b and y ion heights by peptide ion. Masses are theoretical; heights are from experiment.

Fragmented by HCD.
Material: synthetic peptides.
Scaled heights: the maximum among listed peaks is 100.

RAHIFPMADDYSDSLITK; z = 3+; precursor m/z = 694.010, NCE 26
```text
147.113 [5] = y1,
239.648 [5] = b4^2,
248.160 [12] = y2,
313.182 [21] = b5^2,
361.245 [4] = y3,
361.708 [28] = b6^2,
365.204 [10] = b3,
427.229 [23] = b7^2,
462.747 [15] = b8^2,
463.745 [4] = y8^2,
478.288 [23] = b4,
520.261 [14] = b9^2,
521.259 [1] = y9^2,
561.361 [5] = y5,
577.774 [37] = b10^2,
578.772 [4] = y10^2,
614.291 [1] = y11^2,
625.357 [100] = b5,
659.306 [7] = b11^2,
676.388 [9] = y6,
702.822 [4] = b12^2,
728.337 [73] = y13^2,
760.335 [3] = b13^2,
763.420 [31] = y7,
801.871 [11] = y14^2,
803.851 [3] = b14^2,
853.450 [9] = b7,
860.393 [4] = b15^2,
916.935 [4] = b16^2,
924.487 [7] = b8,
926.483 [25] = y8,
926.943 [5] = y16^2,
1039.514 [3] = b9,
1041.510 [14] = y9,
1154.541 [6] = b10,
1156.537 [23] = y10,
1227.574 [21] = y11,
1358.614 [7] = y12,
1455.667 [8] = y13
```

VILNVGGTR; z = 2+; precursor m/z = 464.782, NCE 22
```text
213.160 [55] = b2,
326.244 [8] = b3,
333.188 [3] = y3,
358.706 [15] = y7^2,
390.210 [34] = y4,
415.248 [5] = y8^2,
440.287 [7] = b4,
489.278 [12] = y5,
539.355 [7] = b5,
603.321 [33] = y6,
716.405 [100] = y7,
829.489 [4] = y8
```

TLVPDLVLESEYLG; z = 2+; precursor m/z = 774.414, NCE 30
```text
189.123 [39] = y2,
215.139 [100] = b2,
314.207 [29] = b3,
352.187 [6] = y3,
639.371 [25] = b6,
738.440 [20] = b7,
810.388 [5] = y7,
851.524 [11] = b8,
980.566 [9] = b9,
1067.598 [5] = b10,
1196.641 [7] = b11,
1359.704 [4] = b12
```

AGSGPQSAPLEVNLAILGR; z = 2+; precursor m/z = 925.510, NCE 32
```text
175.119 [1] = y1,
232.140 [4] = y2,
273.119 [1] = b4,
345.224 [7] = y3,
370.172 [3] = b5,
458.309 [3] = y4,
498.231 [2] = b6,
529.346 [4] = y5,
585.263 [3] = b7,
597.864 [1] = y11^2,
642.430 [2] = y6,
656.300 [4] = b8,
756.473 [6] = y7,
789.454 [3] = y15^2,
855.541 [6] = y8,
984.584 [5] = y9,
1097.668 [3] = y10,
1194.720 [100] = y11,
1265.758 [20] = y12,
1352.790 [18] = y13,
1480.848 [2] = y14
```

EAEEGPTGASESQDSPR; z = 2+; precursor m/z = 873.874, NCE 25
```text
175.119 [3] = y1,
201.087 [11] = b2,
272.172 [28] = y2,
330.130 [20] = b3,
359.204 [28] = y3,
459.172 [20] = b4,
474.231 [16] = y4,
516.194 [21] = b5,
602.289 [11] = y5,
616.281 [61] = y12^2,
644.792 [74] = y13^2,
689.321 [43] = y6,
709.313 [48] = y14^2,
714.294 [13] = b7,
771.316 [8] = b8,
773.834 [39] = y15^2,
809.353 [5] = y16^2,
818.364 [25] = y7,
842.353 [25] = b9,
905.396 [100] = y8,
929.385 [5] = b10,
976.433 [36] = y9,
1033.454 [74] = y10,
1058.427 [7] = b11,
1134.502 [10] = y11,
1231.555 [75] = y12,
1273.518 [3] = b13,
1288.576 [79] = y13,
1388.545 [5] = b14,
1417.619 [16] = y14,
1475.577 [5] = b15,
1546.662 [2] = y15
```

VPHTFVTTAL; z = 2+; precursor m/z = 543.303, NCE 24
```text
132.102 [92] = y1,
197.128 [1] = b2,
203.139 [100] = y2,
304.187 [20] = y3,
334.187 [4] = b3,
341.190 [2] = b6^2,
391.713 [3] = b7^2,
405.234 [16] = y4,
435.235 [4] = b4,
442.237 [32] = b8^2,
477.756 [49] = b9^2,
504.303 [2] = y5,
582.303 [21] = b5,
681.372 [45] = b6,
752.419 [9] = y7,
782.420 [33] = b7,
883.467 [65] = b8,
954.504 [90] = b9,
986.531 [1] = y9
```

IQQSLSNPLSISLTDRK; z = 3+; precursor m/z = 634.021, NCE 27
```text
242.150 [41] = b2,
303.214 [6] = y2,
370.208 [7] = b3,
418.241 [1] = y3,
457.241 [2] = b4,
460.264 [2] = y8^2,
519.289 [5] = y4,
565.332 [11] = y10^2,
570.325 [2] = b5,
622.354 [9] = y11^2,
632.373 [4] = y5,
657.357 [2] = b6,
665.870 [26] = y12^2,
719.405 [14] = y6,
722.412 [14] = y13^2,
765.928 [48] = y14^2,
771.400 [5] = b7,
829.957 [100] = y15^2,
832.489 [7] = y7,
877.476 [1] = b16^2,
893.987 [4] = y16^2,
919.521 [18] = y8,
1032.605 [2] = y9,
1129.658 [11] = y10,
1243.700 [2] = y11,
1330.733 [2] = y12
```

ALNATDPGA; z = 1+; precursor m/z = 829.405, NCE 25
```text
244.129 [52] = y3,
299.171 [20] = b3,
359.156 [27] = y4,
370.208 [26] = b4,
471.256 [11] = b5,
531.241 [8] = y6,
586.283 [100] = b6,
740.357 [7] = b8
```

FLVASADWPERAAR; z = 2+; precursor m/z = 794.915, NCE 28
```text
175.119 [16] = y1,
246.156 [2] = y2,
261.160 [19] = b2,
317.193 [3] = y3,
360.228 [10] = b3,
431.265 [5] = b4,
443.238 [100] = y7^2,
473.294 [7] = y4,
518.297 [3] = b5,
579.786 [2] = y10^2,
589.334 [2] = b6,
615.305 [4] = y11^2,
664.839 [8] = y12^2,
699.390 [5] = y6,
704.361 [19] = b7,
721.381 [3] = y13^2,
885.469 [39] = y7,
890.441 [2] = b8,
1000.496 [2] = y8,
1071.533 [1] = y9,
1158.565 [2] = y10,
1229.602 [3] = y11,
1328.671 [1] = y12,
1414.711 [7] = b13
```

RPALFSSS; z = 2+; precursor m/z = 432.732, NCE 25
```text
106.050 [46] = y1,
193.082 [53] = y2,
254.161 [5] = b2,
280.114 [10] = y3,
293.179 [9] = b5^2,
325.198 [3] = b3,
336.695 [10] = b6^2,
427.182 [6] = y4,
438.282 [59] = b4,
585.351 [83] = b5,
672.383 [100] = b6,
759.415 [65] = b7
```

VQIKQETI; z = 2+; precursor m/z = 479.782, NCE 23
```text
132.102 [23] = y1,
228.134 [75] = b2,
233.150 [18] = y2,
341.218 [12] = b3,
362.192 [1] = y3,
363.711 [3] = b6^2,
414.235 [32] = b7^2,
430.248 [12] = y7^2,
490.251 [4] = y4,
597.372 [3] = b5,
618.346 [26] = y5,
726.414 [18] = b6,
731.430 [100] = y6,
827.462 [29] = b7,
859.488 [9] = y7
```

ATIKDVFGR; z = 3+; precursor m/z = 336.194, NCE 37
```text
173.092 [18] = b2,
175.119 [52] = y1,
232.140 [70] = y2,
361.203 [7] = y6^2,
379.209 [64] = y3,
478.277 [85] = y4,
529.298 [9] = b5,
593.304 [100] = y5,
721.399 [35] = y6
```

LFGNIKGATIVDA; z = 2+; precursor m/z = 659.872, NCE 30
```text
205.082 [100] = y2,
261.160 [34] = b2,
304.150 [22] = y3,
432.224 [19] = b4,
545.308 [19] = b5,
774.436 [12] = y8,
902.509 [81] = b9,
1001.563 [9] = y10,
1015.594 [78] = b10,
1058.584 [25] = y11,
1114.662 [25] = b11
```

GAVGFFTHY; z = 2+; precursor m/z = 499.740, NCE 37
```text
129.066 [13] = b2,
182.081 [9] = y1,
228.134 [7] = b3,
285.156 [3] = b4,
319.140 [100] = y2,
386.177 [8] = y6^2,
420.188 [31] = y3,
567.256 [18] = y4,
714.325 [8] = y5,
771.346 [32] = y6,
870.414 [3] = y7
```